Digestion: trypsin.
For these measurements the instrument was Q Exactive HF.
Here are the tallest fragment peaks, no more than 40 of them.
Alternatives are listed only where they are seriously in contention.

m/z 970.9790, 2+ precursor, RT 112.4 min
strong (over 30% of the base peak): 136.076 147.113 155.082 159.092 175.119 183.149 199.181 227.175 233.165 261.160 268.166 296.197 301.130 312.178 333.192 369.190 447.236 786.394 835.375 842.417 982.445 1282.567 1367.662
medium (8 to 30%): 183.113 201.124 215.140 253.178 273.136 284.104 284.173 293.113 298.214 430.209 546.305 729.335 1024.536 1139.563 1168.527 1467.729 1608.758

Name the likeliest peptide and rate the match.
RPDYMTAFWNIVNWK [very high, 99%]

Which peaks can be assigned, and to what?
147.113 [y1], 333.192 [y2], 447.236 [y3], 546.305 [y4], 369.190 [b3], 835.375 [b7], 982.445 [b8], 1168.527 [b9], 1282.567 [b10], 1608.758 [b13], 430.209 [y3-NH3], 136.076 [imm. Y], 159.092 [imm. W]

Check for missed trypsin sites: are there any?
There are none.

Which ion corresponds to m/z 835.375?
The signal at m/z 835.375 is annotated b7: the first 7 residues (RPDYMTA), charge 1+.

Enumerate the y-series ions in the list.
y1, y2, y3 and y4.

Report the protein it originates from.
Superoxide dismutase [Mn/Fe] 2 (sodM, P66830), residues 175 to 189.